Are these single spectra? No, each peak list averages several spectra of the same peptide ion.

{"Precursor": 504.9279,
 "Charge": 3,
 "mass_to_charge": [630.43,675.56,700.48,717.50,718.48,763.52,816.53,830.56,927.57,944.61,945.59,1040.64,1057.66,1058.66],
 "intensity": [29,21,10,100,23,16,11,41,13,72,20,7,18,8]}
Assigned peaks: 630.43 [y5]; 717.50 [y6]; 830.56 [y7]; 944.61 [y8]; 1057.66 [y9]; 675.56 [y11(2+)]; 700.48 [y6-17]; 927.57 [y8-17]; 1040.64 [y9-17]; 718.48 [y6+i]; 945.59 [y8+i]; 1058.66 [y9+i]
Peptide matches:
  YYEINLSTRPEK (firm, 99%)
Molecular formula: C68H105N17O22; Matched intensity: 93%; Backbone bonds with an ion: 6 of 11; Order not shown by the fragments: Y2-E3, T8-K12

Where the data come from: Source organism: Zea mays. Fragmentation | HCD. Fragments were measured at unit resolution, so match them within 0.5 m/z.